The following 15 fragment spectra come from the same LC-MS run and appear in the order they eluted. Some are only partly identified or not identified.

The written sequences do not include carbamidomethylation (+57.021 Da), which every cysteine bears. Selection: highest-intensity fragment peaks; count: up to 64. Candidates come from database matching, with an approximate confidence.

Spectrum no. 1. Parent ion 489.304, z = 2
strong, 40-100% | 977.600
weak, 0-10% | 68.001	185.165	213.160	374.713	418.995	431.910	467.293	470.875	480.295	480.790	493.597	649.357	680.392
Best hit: LVVHRTPR
Confidence in the match: low, 40%
Close rivals: something unlisted, low, 60%
Peak identities:
213.16: b2
649.36: y5-NH3
374.71: y6-NH3^2
185.17: a2
480.30: p-H2O^2
480.79: p-NH3^2
977.60: p

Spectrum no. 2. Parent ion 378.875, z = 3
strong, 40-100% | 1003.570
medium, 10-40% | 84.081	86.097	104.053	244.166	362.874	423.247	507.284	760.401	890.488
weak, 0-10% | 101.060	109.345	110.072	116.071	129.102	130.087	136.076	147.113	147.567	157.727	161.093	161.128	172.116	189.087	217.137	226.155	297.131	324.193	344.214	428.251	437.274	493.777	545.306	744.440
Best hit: MIRVYNNPK
Confidence in the match: moderate, 80%
Close rivals: something unlisted, very low, 20%
Peak identities:
147.11: y1
244.17: y2
890.49: y7
1003.57: y8
129.10: y1-H2O
130.09: y1-NH3
226.16: y2-H2O
493.78: y8-NH3^2
217.14: a2
84.08: K-NH3 immonium
86.10: L/I immonium
104.05: M immonium
136.08: Y immonium

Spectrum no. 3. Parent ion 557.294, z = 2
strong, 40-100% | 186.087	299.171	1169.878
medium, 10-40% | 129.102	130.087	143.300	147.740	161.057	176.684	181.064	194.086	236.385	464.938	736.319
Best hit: no confident match

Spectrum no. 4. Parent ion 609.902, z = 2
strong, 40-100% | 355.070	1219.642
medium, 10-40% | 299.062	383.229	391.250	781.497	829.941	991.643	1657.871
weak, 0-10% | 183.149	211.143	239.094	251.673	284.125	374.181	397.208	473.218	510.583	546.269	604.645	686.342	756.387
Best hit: KVPLPVTPVLR
Confidence in the match: low, 60%
Close rivals: something unlisted, low, 40%
Peak identities:
781.50: y7
391.25: y7^2
991.64: y9
211.14: b2-NH3

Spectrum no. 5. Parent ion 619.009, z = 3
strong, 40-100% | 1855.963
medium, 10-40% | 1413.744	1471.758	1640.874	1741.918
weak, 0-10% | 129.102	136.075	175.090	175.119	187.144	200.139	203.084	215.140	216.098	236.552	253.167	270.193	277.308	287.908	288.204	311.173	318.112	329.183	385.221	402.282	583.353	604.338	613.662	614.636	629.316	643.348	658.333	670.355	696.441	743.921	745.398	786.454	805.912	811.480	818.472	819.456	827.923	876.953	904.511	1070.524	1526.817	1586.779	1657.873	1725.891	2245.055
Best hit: ITNLGALRVGDEVNVER
Confidence in the match: high, 85%
Close rivals: something unlisted, very low, 15%
Theoretical neutral mass: 1853.9959 Da
Explained intensity: 36%
Bond coverage: 6 of 16
Peak identities:
175.12: y1
643.35: y11^2
1413.74: y13
1526.82: y14
1640.87: y15
1741.92: y16
215.14: b2
329.18: b3
385.22: y3-H2O
670.36: y12-NH3^2
311.17: b3-H2O
187.14: a2
Probable co-eluting peptide: RIDVVINQVTISDVRK [z=3] - b2 270.19, y3 402.28, b5 583.35, y5 604.34, b6 696.44, y7 818.47

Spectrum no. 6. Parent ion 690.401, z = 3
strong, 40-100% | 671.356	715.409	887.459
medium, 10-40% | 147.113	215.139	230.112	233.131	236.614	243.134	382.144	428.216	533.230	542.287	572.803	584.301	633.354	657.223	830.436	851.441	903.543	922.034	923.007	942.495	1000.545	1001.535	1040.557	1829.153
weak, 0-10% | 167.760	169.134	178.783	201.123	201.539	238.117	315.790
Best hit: no peptide assigned

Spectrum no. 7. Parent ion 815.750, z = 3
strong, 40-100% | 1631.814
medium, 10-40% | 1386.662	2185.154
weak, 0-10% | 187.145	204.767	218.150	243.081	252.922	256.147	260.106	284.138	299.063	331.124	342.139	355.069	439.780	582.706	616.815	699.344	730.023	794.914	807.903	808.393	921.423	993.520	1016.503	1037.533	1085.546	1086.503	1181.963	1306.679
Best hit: not identified

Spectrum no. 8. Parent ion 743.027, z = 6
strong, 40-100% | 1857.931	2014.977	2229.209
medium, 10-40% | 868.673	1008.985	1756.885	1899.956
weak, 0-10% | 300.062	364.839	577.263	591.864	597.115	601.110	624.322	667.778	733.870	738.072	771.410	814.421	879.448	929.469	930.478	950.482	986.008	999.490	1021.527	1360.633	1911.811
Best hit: none found

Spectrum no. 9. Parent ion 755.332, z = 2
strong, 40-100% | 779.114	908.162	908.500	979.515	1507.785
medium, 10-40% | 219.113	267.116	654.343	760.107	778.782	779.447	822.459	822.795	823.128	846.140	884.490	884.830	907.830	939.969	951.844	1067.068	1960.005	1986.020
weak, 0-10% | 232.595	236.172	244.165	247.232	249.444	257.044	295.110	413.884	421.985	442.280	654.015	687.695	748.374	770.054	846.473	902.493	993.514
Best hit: no confident match

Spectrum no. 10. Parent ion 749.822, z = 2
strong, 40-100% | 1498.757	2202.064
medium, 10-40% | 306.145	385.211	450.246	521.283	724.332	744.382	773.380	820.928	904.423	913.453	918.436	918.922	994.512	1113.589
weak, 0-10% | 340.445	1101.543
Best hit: unknown

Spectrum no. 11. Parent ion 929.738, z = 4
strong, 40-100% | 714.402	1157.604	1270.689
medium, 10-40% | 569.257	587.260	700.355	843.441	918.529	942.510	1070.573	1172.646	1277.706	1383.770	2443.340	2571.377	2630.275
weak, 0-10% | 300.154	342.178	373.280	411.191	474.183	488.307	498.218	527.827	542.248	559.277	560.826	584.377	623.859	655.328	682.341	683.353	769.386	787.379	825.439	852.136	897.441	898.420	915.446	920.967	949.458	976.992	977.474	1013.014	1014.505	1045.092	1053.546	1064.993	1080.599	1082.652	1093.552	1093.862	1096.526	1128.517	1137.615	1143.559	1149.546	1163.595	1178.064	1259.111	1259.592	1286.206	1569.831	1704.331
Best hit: no confident match
Some peaks fit a peptide that may have been co-isolated: ASEGELLSQVEPEDLIK [z=2] - y3 373.28, b5 474.18, y4 488.31, b7 700.36, y6 714.40, b8 787.38, y7 843.44, b9 915.45, y8 942.51, b10 1014.51, y9 1070.57, b11 1143.56, y10 1157.60, y11 1270.69, y12 1383.77, y14 1569.83

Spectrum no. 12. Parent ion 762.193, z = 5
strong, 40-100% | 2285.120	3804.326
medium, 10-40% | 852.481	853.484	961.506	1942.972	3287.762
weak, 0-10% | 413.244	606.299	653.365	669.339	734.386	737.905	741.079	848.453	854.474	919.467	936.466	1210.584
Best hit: unassigned

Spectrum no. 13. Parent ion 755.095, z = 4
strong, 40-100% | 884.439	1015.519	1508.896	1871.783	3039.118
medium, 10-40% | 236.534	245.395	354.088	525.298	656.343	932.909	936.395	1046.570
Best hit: GMRELDISIMPFFEHEYDSLSDEEK
Confidence in the match: low, 60%
Close rivals: something unlisted, low, 40%
Peak identities:
1871.78: y15
936.40: y15^2
1015.52: b9
884.44: b8-H2O

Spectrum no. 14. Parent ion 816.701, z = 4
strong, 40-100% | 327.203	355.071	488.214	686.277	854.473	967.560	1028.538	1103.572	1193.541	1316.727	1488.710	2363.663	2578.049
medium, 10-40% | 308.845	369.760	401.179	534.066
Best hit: RLNEVIELLQPAWQKEPDLNLTQFLQK
Confidence in the match: low, 60%
Close rivals: something unlisted, low, 40%
Peak identities:
1316.73: y11
1028.54: y17^2
854.47: b7
967.56: b8

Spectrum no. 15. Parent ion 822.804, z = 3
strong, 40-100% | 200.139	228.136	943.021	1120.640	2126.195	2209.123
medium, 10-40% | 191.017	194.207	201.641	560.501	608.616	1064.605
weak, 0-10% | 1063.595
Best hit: INLGIAQADVTAIDDAIKNKIAAK
Confidence in the match: low, 60%
Close rivals: something unlisted, low, 40%
Peak identities:
201.64: y4^2
943.02: y18^2
2126.20: y21
1063.60: y21^2
228.14: b2
200.14: a2

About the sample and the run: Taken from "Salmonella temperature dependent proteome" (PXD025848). Species: Salmonella enterica subsp. enterica serovar Typhimurium str. 14028S. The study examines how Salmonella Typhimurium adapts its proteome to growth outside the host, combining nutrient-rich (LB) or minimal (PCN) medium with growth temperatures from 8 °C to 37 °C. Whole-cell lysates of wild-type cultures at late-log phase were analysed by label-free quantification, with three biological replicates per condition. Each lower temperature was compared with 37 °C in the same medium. Recorded for this sample: strain: 14028s (NCTC 12023); genotype: wild type; material: whole cell lysate; treatment: growth temperature 20 °C; medium: LB medium. The proteins were cleaved with trypsin. Data acquired on Q Exactive.